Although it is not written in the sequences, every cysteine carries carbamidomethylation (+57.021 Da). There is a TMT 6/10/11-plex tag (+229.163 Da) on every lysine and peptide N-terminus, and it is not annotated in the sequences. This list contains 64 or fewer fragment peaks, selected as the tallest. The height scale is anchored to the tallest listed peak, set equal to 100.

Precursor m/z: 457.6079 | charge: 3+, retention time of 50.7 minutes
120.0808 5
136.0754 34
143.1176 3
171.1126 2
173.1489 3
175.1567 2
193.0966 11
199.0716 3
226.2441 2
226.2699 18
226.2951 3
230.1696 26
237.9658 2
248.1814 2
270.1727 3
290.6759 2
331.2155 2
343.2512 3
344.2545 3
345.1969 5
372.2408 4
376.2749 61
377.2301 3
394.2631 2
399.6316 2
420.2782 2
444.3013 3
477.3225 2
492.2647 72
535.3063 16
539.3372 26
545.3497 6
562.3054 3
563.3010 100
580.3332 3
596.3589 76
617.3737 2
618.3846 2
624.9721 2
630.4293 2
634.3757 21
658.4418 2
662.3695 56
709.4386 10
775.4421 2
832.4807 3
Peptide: FDAVIGYK - 99%
Precursor error: +0.5 ppm | Bond coverage: 6 of 7 | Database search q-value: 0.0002 | From protein: Estradiol 17-beta-dehydrogenase 11 (HSD17B11, Q8NBQ5) | Protein positions: 289-296 | Taxon: Homo sapiens | Precursor neutral mass: 1369.802 Da | Residues the ladder does not order: F1-D2
Marked peaks: {"563.30": "b3", "596.36": "y3", "492.26": "b2", "376.27": "y1", "662.37": "b4", "136.08": "Y immonium", "539.34": "y2", "230.17": "cleaved tag", "634.38": "a4", "535.31": "a3", "709.44": "y4", "120.08": "F immonium", "143.12": "internal AV-CO", "270.17": "y2 2+", "832.48": "b6", "171.11": "internal AV"}

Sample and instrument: The sample comes from Homo sapiens. The study examines how the kinase MST4 drives osteosarcoma cell proliferation. SaOS-2 osteosarcoma cells overexpressing MST4 were compared with empty-vector control cells (three dish replicates each) by TMT-labelled quantitative proteomics, with follow-up PRM validation and siRNA knockdown of candidate proteins. Conditions of this sample: strain: SaOS-2; material: osteosarcoma cells; tmt mix: MST4 overexpression and empty vector control, three replicates each. The peptides result from digestion with trypsin. Mass spectrometer Orbitrap Fusion, fragmentation HCD.